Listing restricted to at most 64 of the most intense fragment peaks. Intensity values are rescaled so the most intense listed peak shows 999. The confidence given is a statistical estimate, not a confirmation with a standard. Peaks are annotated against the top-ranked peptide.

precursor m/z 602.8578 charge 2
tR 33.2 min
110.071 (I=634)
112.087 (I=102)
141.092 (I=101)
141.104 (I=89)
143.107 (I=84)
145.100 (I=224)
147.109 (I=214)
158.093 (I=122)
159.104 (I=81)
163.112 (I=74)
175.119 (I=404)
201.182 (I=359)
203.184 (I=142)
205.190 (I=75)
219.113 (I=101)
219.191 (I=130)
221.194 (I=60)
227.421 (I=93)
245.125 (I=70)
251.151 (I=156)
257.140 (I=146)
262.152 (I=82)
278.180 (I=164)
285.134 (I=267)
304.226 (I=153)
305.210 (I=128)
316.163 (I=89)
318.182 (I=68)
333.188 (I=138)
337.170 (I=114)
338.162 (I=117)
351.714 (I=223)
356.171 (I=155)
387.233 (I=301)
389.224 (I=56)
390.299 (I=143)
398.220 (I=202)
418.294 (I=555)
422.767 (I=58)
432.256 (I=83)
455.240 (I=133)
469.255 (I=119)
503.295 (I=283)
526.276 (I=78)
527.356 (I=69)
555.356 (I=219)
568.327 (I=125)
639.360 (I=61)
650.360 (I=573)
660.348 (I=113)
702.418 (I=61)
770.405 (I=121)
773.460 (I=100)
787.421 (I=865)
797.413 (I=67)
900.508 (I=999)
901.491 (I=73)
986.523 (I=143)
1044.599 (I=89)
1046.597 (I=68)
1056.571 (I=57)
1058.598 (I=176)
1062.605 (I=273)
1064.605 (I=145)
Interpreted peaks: y7 = 787.42; Imm-H = 110.07; y6 = 650.36; b1 = 418.29; y1 = 175.12; b4^2+ = 387.23; y5 = 503.30; int HF = 285.13; b2 = 555.36; int HFA = 356.17; int HF-CO = 257.14; a1 = 390.30; y3 = 333.19; int HFAV = 455.24; intact tag = 305.21; y1-NH3 = 158.09; Imm-R-NH3 = 112.09; int FA = 219.11; b4 = 773.46; y3-NH3 = 316.16; y4 = 432.26; y2 = 262.15; y2-NH3 = 245.13; a2 = 527.36; int FAV = 318.18; b3 = 702.42
Assignment: (+304.21)-LHFAVASR
Conf.: 99%
Other candidates: none close
Mods: an iTRAQ 8-plex tag on the N-terminus
Chemical formula: C48[13C]7H89N16[15N]O13
Calculated monoisotopic mass: 1203.7031 Da
Error: -1.7 ppm
Share of listed intensity explained: 51%
Bonds covered: 7 of 7
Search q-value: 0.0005
Order taken from the database: none

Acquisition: The sample is from Capra hircus. Sample conditions: strain: Anhui white goat; material: ovary; itraq mix: prepubertal and pubertal ovaries. Digestion of the proteins employed trypsin. Recorded on Q Exactive HF.